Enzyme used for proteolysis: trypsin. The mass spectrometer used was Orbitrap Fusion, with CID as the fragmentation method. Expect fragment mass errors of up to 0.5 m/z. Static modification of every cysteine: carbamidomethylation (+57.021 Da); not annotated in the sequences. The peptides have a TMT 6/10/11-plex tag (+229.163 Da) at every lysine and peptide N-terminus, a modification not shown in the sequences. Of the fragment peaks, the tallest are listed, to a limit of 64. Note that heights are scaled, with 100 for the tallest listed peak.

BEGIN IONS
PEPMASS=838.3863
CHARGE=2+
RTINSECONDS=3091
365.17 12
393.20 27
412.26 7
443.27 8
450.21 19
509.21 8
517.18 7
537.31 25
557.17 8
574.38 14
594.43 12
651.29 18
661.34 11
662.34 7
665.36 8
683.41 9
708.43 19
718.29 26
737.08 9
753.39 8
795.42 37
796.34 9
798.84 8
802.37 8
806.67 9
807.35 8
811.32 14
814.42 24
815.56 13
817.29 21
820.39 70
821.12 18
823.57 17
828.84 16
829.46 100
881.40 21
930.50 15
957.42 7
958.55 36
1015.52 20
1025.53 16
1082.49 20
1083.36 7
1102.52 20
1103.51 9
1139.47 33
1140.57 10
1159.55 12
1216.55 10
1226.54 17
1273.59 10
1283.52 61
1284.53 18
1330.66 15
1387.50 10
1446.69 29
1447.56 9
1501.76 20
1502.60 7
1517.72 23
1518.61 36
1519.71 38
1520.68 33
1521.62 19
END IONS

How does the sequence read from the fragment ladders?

For precursor m/z 838.3863 and charge 2+: neutral mass 1674.758 Da.

Reading from the C-terminal end, the y series starts at water plus a proton (19.018):
y? 517.18: +498.16 = residues not identified by this step
y? 574.38: +57.20 = G
y? 661.34: +86.96 = S
y? 718.29: +56.95 = G
y? 881.40: +163.11 = Y
y? 1025.53: +144.13 = a mass that would fit G + S
y? 1082.49: +56.96 = G
y? 1139.47: +56.98 = G
y? 1226.54: +87.07 = S
y? 1283.52: +56.98 = G
From the final y ion to the whole peptide (MH+): 392.25 = Y with the terminal +229.16

b fragments, read from the N-terminus, starting with one proton (1.007):
b1 393.20: +392.19 = Y with the terminal +229.16
b2 450.21: +57.01 = G
b3 537.31: +87.10 = S
b4 594.43: +57.12 = G
b5 651.29: +56.86 = G
b6 708.43: +57.14 = G
b7 795.42: +86.99 = S
b8 958.55: +163.13 = Y
b9 1015.52: +56.97 = G
b10 1102.52: +87.00 = S
b11 1159.55: +57.03 = G
b12 1216.55: +57.00 = G
b13 1273.59: +57.04 = G
b14 1330.66: +57.07 = G
b15 1387.50: +56.84 = G
b? 1501.76: +114.26 = maybe N, or G + G
From: last b ion; to: whole peptide (MH+ - H2O); difference: 155.99 = R

These singly charged ions give only part of the sequence: YGSGGGSYGSGGGGG{114.26}R.

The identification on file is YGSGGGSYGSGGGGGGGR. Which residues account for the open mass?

114.26 = GG (calculated 114.043)
Total: 1674.755 Da calculated, 1674.758 Da from the precursor.

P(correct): 0.99
Peak labels: 365.17 -> a1, 393.20 -> b1, 443.27 -> y6-NH3, 450.21 -> b2, 509.21 -> a3, 517.18 -> y7, 537.31 -> b3, 557.17 -> y8-NH3, 574.38 -> y8, 594.43 -> b4, 651.29 -> b5, 661.34 -> y9, 708.43 -> b6, 718.29 -> y10, 795.42 -> b7, 796.34 -> b7 iso1, 829.46 -> parent-H2O²⁺, 881.40 -> y11, 930.50 -> a8, 958.55 -> b8, 1015.52 -> b9, 1025.53 -> y13, 1082.49 -> y14, 1083.36 -> y14 iso1, 1102.52 -> b10, 1103.51 -> b10 iso1, 1139.47 -> y15, 1140.57 -> y15 iso1, 1159.55 -> b11, 1216.55 -> b12, 1226.54 -> y16, 1273.59 -> b13, 1283.52 -> y17, 1284.53 -> y17 iso1, 1330.66 -> b14, 1387.50 -> b15, 1501.76 -> b17, 1502.60 -> b17 iso1